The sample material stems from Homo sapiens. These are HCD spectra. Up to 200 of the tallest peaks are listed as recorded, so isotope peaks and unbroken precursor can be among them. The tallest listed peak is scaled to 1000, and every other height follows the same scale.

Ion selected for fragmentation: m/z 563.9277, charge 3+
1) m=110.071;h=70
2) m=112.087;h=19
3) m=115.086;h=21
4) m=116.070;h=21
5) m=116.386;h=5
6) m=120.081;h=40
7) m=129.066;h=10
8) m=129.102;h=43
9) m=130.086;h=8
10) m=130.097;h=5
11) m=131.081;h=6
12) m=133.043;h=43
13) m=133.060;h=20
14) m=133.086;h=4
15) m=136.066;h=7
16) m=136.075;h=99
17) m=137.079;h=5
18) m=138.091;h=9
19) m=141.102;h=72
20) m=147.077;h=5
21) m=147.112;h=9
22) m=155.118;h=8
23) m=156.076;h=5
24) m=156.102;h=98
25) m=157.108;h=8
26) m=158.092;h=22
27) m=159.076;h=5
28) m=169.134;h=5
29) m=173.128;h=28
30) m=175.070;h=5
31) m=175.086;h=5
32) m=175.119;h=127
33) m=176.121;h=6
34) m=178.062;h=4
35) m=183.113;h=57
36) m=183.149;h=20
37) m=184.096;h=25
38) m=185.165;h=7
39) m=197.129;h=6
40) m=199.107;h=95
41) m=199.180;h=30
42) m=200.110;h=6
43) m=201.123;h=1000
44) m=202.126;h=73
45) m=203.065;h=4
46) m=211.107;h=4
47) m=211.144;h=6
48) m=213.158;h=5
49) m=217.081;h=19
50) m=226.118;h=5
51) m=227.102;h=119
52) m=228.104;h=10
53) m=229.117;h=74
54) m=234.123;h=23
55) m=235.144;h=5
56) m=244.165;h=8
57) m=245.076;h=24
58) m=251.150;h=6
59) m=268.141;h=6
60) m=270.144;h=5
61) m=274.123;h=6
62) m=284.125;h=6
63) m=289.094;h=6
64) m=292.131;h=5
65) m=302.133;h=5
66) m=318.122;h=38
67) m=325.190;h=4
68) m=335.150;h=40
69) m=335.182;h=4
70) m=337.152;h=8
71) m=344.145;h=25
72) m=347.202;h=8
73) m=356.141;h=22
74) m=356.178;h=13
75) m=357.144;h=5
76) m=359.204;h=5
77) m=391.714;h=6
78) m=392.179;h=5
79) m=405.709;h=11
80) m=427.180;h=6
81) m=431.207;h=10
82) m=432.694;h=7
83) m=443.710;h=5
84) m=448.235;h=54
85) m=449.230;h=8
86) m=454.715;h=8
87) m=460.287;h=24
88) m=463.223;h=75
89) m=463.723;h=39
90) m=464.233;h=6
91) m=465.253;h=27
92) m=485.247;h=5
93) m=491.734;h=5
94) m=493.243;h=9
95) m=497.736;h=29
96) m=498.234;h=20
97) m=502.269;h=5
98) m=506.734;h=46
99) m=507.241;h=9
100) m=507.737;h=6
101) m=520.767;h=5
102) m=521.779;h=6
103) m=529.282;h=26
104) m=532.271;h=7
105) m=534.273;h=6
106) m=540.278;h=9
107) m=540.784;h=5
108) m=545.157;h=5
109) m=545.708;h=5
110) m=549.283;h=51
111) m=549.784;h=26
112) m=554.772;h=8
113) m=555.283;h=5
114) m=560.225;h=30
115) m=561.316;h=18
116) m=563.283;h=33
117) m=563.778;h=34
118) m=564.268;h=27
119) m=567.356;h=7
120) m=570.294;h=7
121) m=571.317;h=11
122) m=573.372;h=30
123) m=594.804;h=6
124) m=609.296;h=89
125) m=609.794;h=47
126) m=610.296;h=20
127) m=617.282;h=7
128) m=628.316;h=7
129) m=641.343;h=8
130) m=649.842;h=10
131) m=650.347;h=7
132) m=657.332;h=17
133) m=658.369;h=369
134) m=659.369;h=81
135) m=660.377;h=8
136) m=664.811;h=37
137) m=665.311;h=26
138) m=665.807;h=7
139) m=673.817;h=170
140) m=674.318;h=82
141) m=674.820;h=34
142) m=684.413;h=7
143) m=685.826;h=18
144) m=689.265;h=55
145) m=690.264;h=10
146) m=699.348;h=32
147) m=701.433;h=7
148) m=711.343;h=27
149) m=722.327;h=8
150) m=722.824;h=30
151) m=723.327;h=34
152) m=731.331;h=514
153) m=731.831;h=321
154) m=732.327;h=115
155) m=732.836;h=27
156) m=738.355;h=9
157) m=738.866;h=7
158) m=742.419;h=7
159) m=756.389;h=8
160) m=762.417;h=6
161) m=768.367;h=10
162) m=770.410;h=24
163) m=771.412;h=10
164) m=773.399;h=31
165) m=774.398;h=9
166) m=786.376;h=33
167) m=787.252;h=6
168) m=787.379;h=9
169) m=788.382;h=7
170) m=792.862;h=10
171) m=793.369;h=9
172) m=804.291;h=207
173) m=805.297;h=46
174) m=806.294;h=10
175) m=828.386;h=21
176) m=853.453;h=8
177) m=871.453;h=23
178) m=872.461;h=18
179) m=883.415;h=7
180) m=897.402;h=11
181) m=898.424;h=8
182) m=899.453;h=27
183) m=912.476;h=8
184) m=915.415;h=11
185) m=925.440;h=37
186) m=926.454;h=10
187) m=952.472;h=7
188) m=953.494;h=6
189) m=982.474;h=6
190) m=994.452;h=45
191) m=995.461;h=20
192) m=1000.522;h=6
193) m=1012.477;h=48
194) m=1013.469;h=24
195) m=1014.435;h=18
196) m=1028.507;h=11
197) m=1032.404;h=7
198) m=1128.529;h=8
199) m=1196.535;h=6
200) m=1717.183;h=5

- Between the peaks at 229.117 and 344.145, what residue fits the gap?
  Taking the difference yields 115.028, in agreement with aspartate (D), residue mass 115.027.

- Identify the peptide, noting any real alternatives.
  DIDEC(+57.02)QRDPLLC(+57.02)R
Confidence: very high, 99%

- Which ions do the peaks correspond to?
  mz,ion
201.123,a2
731.331,y11²⁺
658.369,y5
731.831,y11²⁺ isotope
673.817,y10²⁺
175.119,y1
732.327,y11²⁺ 2nd isotope
609.296,y9²⁺
674.318,y10²⁺ isotope
659.369,y5 isotope
229.117,b2
202.126,a2 isotope
448.235,y3
609.794,y9²⁺ isotope
133.043,immonium C(cam)
335.150,y2
318.122,y2-NH3
664.811,y10-H2O²⁺
723.327,y11-NH3²⁺ isotope
674.820,y10²⁺ 2nd isotope
773.399,y6
722.824,y11-NH3²⁺
560.225,internal C(+57.02)QRD
465.253,y7²⁺
529.282,y8²⁺
665.311,y10-H2O²⁺ isotope
344.145,b3
245.076,internal DE
158.092,y1-NH3
183.149,internal PL-CO
610.296,y9²⁺ 2nd isotope
112.087,immonium R-NH3
217.081,internal DE-CO
561.316,y4
431.207,y3-NH3
774.398,y6 isotope
157.108,y1-H2O
641.343,y5-NH3
660.377,y5 2nd isotope
912.476,y7-NH3
722.327,y11-H2O²⁺
665.807,y10-H2O²⁺ 2nd isotope
1032.404,b8
211.144,internal PL
289.094,internal C(+57.02)Q
274.123,internal LC(+57.02)
176.121,y1 isotope
520.767,y8-NH3²⁺
211.107,b2-H2O

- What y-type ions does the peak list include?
  y1, y2, y3, y4, y5, y6, y7, y8, y9, y10 and y11.

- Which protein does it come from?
  Fibrillin-1 (FBN1, P35555), residues 1113 to 1125.

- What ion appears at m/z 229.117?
  The ion b2 accounts for m/z 229.117: the first 2 residues (DI), charge 1+.